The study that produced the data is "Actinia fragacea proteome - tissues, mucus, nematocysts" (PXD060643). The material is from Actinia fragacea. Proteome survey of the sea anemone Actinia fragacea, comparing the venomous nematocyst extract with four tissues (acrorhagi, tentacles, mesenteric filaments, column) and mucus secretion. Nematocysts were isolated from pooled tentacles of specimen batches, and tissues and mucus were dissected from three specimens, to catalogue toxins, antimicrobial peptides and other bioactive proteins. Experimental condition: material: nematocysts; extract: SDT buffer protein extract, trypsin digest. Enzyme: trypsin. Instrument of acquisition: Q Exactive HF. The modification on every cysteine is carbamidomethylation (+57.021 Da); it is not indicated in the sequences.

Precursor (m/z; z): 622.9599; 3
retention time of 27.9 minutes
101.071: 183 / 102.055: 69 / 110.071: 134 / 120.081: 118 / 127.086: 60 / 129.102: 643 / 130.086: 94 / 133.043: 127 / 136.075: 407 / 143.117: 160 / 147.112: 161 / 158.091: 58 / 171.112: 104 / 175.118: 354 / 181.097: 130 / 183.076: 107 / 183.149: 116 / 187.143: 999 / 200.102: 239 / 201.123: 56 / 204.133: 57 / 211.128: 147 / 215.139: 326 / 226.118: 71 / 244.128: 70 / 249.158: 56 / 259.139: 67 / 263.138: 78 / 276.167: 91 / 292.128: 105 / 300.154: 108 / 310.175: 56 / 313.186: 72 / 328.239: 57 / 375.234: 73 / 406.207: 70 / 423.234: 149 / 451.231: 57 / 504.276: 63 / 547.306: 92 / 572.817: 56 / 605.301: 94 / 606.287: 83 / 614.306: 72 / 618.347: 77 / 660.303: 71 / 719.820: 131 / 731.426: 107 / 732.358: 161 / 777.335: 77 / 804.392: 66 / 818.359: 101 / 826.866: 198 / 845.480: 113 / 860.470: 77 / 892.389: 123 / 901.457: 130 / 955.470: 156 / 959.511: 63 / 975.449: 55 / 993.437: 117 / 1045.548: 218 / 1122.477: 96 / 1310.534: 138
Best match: TLVDKGMETCNNEVTR
Confidence: near certain
Mods: only the fixed ones
Theoretical neutral mass: 1865.8611 Da
Matched intensity: 39%
Bond coverage: 12 of 15
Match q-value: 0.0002
Protein: serine--tRNA ligase (LOC116300296, A0A6P8IA72)
Measured neutral mass: 1865.858 Da
Order not fixed by the main ion series: T1-L2, G6-M7
Assignments: {"a(2)": 187.14, "y(1)": 175.12, "b(2)": 215.14, "y(14)(2+)": 826.87, "y(6)": 732.36, "y(11)": 1310.53, "y(12)(2+)": 719.82, "imm. C(cam)": 133.04, "y(7)": 892.39, "y(8)": 993.44, "y(14)-NH3(2+)": 818.36, "y(9)": 1122.48, "y(2)": 276.17, "y(13)(2+)": 777.34, "y(3)": 375.23, "y(4)-NH3(2+)": 244.13, "imm. E": 102.06, "y(2)-NH3": 259.14, "y(4)": 504.28, "y(1)-NH3": 158.09}